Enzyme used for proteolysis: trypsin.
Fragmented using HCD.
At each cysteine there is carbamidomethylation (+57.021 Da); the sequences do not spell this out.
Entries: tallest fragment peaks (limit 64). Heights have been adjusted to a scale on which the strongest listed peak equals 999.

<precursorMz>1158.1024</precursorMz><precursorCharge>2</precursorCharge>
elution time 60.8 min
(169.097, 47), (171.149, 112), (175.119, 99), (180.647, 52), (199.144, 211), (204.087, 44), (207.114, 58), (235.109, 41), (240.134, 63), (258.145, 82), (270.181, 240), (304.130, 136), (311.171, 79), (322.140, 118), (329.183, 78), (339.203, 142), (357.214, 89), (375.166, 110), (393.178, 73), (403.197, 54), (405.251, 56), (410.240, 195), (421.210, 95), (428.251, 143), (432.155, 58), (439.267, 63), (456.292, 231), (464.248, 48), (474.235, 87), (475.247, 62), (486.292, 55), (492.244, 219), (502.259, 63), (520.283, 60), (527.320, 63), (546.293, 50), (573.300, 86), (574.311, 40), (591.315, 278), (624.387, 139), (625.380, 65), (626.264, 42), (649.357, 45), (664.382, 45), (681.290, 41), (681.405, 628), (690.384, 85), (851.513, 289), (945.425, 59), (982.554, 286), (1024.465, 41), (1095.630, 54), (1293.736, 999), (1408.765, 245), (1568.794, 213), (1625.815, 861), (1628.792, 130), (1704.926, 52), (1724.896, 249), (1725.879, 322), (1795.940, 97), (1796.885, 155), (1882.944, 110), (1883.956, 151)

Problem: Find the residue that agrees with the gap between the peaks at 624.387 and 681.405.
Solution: The residue matching the gap of 57.018 is glycine (G), residue mass 57.021.

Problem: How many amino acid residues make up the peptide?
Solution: 23 amino acid residues.

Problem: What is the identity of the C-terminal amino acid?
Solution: It is arginine (R).

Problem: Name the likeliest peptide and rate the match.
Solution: VVAYSAVGCDPTIMGIGPAPAIR, almost certain, 99%

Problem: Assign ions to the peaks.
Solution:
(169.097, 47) int. PA, (171.149, 112) a2, (175.119, 99) y1, (180.647, 52) ?, (199.144, 211) b2, (204.087, 44) ?, (207.114, 58) int. AY-28, (235.109, 41) int. AY, (240.134, 63) int. APA, (258.145, 82) int. SAV, (270.181, 240) b3, (304.130, 136) int. AYS-18, (311.171, 79) ?, (322.140, 118) int. AYS, (329.183, 78) ?, (339.203, 142) int. IGPA, (357.214, 89) ?, (375.166, 110) ?, (393.178, 73) int. AYSA, (403.197, 54) ?, (405.251, 56) ?, (410.240, 195) ?, (421.210, 95) int. VAYS, (428.251, 143) ?, (432.155, 58) int. VGCD, (439.267, 63) y4-17, (456.292, 231) y4, (464.248, 48) ?, (474.235, 87) ?, (475.247, 62) ?, (486.292, 55) ?, (492.244, 219) ?, (502.259, 63) ?, (520.283, 60) b5, (527.320, 63) ?, (546.293, 50) ?, (573.300, 86) b6-18, (574.311, 40) ?, (591.315, 278) b6, (624.387, 139) y6, (625.380, 65) ?, (626.264, 42) ?, (649.357, 45) ?, (664.382, 45) y7-17, (681.290, 41) ?, (681.405, 628) y7, (690.384, 85) b7, (851.513, 289) y9, (945.425, 59) ?, (982.554, 286) y10, (1024.465, 41) ?, (1095.630, 54) y11, (1293.736, 999) y13, (1408.765, 245) y14, (1568.794, 213) y15, (1625.815, 861) y16, (1628.792, 130) ?, (1704.926, 52) ?, (1724.896, 249) y17, (1725.879, 322) ?, (1795.940, 97) ?, (1796.885, 155) ?, (1882.944, 110) y19, (1883.956, 151) y19 M+1

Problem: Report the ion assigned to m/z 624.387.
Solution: Peak at m/z 624.387, assigned y6: the last 6 residues (PAPAIR), charge 1+.

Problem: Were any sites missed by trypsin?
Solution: Zero missed sites.

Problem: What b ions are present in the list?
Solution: b2, b3, b5, b6 and b7.

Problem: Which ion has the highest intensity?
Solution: The m/z 1293.736 peak is y13, meaning the last 13 residues (PTIMGIGPAPAIR), charge 1+.